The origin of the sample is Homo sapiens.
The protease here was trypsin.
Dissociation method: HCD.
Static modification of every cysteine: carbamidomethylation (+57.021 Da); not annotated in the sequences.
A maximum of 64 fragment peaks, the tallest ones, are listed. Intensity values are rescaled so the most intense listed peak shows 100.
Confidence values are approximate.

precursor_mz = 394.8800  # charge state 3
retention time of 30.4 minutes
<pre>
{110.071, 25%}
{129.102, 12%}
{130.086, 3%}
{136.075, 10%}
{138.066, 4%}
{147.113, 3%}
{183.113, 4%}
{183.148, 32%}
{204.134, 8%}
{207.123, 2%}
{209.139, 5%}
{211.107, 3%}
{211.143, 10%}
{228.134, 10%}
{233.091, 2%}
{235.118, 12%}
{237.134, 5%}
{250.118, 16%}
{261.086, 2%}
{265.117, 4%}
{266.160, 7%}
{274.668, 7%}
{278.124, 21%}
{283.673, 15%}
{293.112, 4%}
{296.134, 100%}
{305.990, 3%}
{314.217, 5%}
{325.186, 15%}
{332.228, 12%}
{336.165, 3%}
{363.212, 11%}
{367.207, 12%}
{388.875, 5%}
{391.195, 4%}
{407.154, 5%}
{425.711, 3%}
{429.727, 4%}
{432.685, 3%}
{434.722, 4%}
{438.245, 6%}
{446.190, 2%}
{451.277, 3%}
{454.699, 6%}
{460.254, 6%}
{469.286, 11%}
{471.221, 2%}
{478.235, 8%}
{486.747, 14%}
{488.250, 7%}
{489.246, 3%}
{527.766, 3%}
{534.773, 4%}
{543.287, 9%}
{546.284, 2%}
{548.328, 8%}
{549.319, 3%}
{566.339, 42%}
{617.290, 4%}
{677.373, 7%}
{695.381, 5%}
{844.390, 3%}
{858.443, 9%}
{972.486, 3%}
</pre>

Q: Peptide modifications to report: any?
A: No modifications to list.

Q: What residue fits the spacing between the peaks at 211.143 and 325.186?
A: The two peaks differ by 114.043; this matches asparagine (N), residue mass 114.043.

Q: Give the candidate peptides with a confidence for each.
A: PLNYEPHKGK
ID confidence: confident

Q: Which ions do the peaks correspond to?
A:
m/z 147.113: y1
m/z 204.134: y2
m/z 332.228: y3
m/z 469.286: y4
m/z 566.339: y5
m/z 283.673: y5++
m/z 695.381: y6
m/z 858.443: y7
m/z 429.727: y7++
m/z 972.486: y8
m/z 486.747: y8++
m/z 543.287: y9++
m/z 211.143: b2
m/z 325.186: b3
m/z 488.250: b4
m/z 617.290: b5
m/z 129.102: y1-H2O
m/z 130.086: y1-NH3
m/z 314.217: y3-H2O
m/z 451.277: y4-H2O
m/z 677.373: y6-H2O
m/z 478.235: y8-NH3++
m/z 534.773: y9-NH3++
m/z 471.221: b4-NH3
m/z 183.148: a2
m/z 460.254: a4
m/z 388.875: parent-H2O+++
m/z 207.123: PH-CO internal
m/z 228.134: LN internal
m/z 235.118: PH internal
m/z 265.117: YE-CO internal
m/z 266.160: HK internal
m/z 293.112: YE internal
m/z 363.212: PHK internal
m/z 391.195: LNY internal
m/z 407.154: NYE internal
m/z 110.071: immonium H
m/z 136.075: immonium Y

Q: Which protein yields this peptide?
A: Nucleolar and spindle-associated protein 1 (NUSAP1, Q9BXS6), residues 367 to 376.